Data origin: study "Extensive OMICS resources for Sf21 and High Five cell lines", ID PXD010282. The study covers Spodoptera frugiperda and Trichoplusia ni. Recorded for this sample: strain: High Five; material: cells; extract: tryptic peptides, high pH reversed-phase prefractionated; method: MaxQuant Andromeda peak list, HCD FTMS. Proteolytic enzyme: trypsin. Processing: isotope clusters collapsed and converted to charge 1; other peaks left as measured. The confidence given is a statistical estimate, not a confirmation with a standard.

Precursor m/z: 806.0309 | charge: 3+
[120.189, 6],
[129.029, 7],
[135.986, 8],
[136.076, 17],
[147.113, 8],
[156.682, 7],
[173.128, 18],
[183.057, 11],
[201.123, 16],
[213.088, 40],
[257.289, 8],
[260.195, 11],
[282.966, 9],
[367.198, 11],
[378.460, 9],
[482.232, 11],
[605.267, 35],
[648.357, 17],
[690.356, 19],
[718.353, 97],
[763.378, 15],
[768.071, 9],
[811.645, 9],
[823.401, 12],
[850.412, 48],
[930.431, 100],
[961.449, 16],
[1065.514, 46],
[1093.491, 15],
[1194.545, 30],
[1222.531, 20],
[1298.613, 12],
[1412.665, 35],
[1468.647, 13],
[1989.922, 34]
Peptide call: FDRGEIPDYEESQSDTGTELK
Confidence: 0.99
Modifications: none
From protein: peptidylprolyl isomerase (LOC113501487, A0A7E5WCK8)
Ion assignments: [(147.113, "y1"), (260.195, "y2"), (648.357, "y6"), (763.378, "y7"), (850.412, "y8"), (1065.514, "y10"), (1194.545, "y11"), (605.267, "b5"), (718.353, "b6"), (930.431, "b8"), (1093.491, "b9"), (1222.531, "b10"), (961.449, "y9-NH3"), (1468.647, "y13-H2O"), (690.356, "a6"), (213.088, "int. PD"), (136.076, "imm. Y")]